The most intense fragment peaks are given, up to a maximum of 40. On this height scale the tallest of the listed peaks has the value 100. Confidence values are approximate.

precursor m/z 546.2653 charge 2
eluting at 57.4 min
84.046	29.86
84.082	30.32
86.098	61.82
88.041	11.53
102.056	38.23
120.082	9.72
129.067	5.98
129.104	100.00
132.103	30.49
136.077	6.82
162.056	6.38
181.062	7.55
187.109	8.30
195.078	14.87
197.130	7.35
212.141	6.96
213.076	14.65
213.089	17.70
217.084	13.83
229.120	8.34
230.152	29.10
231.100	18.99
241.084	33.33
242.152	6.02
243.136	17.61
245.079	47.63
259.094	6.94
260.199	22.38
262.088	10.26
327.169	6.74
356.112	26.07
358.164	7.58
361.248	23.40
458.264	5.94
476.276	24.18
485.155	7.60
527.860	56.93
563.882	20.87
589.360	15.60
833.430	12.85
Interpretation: EEDELDTKL
Match confidence: very high
Molecular formula: C45H74N10O21
Theoretical neutral mass: 1090.5030 Da
Bond coverage: 6 of 8
Species: Homo sapiens
Fragment assignments: 84.046 imm(E-H2O), 84.082 imm(K-NH3), 86.098 imm(L/I), 88.041 imm(D), 102.056 a1, 132.103 y1, 231.100 a2, 241.084 b2-H2O, 259.094 b2, 260.199 y2, 356.112 b3-H2O, 358.164 int. DEL, 361.248 y3, 458.264 y4-H2O, 476.276 y4, 485.155 b4-H2O, 589.360 y5, 833.430 y7

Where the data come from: The analysed material came from Homo sapiens. The sample: strain: HAP1; material: cultured cells; extract: HLA class I immunopeptides (W6/32 immunoprecipitation). Measurement was carried out with no protease digestion. Fragmentation: HCD; instrument: Q Exactive HF.